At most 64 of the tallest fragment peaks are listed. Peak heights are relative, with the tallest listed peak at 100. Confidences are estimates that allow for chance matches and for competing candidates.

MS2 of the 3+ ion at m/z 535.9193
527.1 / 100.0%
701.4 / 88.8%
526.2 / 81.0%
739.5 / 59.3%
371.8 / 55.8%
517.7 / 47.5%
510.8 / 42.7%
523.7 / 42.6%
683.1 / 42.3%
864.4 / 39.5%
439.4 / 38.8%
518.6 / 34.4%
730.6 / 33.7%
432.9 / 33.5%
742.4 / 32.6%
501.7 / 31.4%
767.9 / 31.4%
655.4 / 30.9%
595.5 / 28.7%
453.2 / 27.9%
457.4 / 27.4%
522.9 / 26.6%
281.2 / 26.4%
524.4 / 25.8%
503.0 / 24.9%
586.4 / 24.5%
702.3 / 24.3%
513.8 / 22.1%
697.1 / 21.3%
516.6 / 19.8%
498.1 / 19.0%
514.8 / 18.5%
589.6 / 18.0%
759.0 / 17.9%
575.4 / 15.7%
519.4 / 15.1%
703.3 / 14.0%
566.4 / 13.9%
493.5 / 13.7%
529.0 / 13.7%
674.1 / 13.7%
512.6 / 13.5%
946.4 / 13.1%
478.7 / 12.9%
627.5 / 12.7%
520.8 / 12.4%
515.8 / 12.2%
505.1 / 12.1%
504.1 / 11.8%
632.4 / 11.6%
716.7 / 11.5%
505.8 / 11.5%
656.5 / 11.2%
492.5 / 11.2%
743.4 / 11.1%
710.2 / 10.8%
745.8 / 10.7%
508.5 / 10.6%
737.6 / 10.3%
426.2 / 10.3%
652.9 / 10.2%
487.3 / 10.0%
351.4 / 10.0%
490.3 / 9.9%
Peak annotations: [(457.4, "y(3) +FYK"), (586.4, "y(4) +E"), (701.4, "y(5) +D"), (351.4, "y(5)^2"), (864.4, "y(6) +Y"), (432.9, "y(6)^2"), (490.3, "y(7)^2 +D"), (683.1, "y(10)^2 +KQE"), (739.5, "y(11)^2 +L"), (767.9, "y(12)^2 +G"), (627.5, "b(6)"), (742.4, "b(7) +D"), (371.8, "b(7)^2"), (453.2, "b(8)^2 +Y"), (510.8, "b(9)^2 +D"), (575.4, "b(10)^2 +E"), (730.6, "b(12)^2 +FY"), (702.3, "y(5)+i"), (743.4, "b(7)+i")]
Peptide call: AGLKQEDYDEFYK [99%]
Formula: C73H104N16O25
Calculated mass: 1604.7359 Da
Bond coverage: 9 of 12
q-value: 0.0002
Residues whose order the peaks leave open: K4-E6, F11-Y12

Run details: Species in the dataset: Bathymodiolus thermophilus and Bathymodiolus azoricus. Enzyme used for proteolysis: trypsin. Fragment m/z values are accurate only to about 0.5.